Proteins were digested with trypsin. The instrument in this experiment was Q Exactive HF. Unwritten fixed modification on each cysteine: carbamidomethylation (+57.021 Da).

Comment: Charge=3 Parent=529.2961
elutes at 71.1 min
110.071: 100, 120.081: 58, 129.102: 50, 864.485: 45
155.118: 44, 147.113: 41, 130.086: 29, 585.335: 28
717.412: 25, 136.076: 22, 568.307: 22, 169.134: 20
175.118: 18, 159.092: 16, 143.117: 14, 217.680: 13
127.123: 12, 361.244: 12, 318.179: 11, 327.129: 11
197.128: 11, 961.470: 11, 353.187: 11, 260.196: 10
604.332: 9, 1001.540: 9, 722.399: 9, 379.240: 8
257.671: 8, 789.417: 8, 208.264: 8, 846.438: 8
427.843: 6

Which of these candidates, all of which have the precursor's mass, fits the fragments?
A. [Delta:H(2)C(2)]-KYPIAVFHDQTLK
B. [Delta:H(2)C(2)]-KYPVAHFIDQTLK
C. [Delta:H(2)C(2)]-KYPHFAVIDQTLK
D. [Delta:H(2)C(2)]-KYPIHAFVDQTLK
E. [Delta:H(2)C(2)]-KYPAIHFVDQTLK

(B)
Ion matches (b and y): 6 for A, 11 for B, 7 for C, 6 for D and 6 for E.

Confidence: 90%
Fragment annotation: {"110.071": "H immonium", "120.081": "F immonium", "127.123": "a1", "129.102": "y1-H2O", "130.086": "y1-NH3", "136.076": "Y immonium", "147.113": "y1", "155.118": "b1", "169.134": "internal-PV-CO", "197.128": "internal-PV", "260.196": "y2", "318.179": "b2", "353.187": "b6-NH3^2", "361.244": "y3", "568.307": "b5-NH3", "585.335": "b5", "604.332": "y5", "717.412": "y6", "722.399": "b6", "864.485": "y7", "1001.540": "y8"}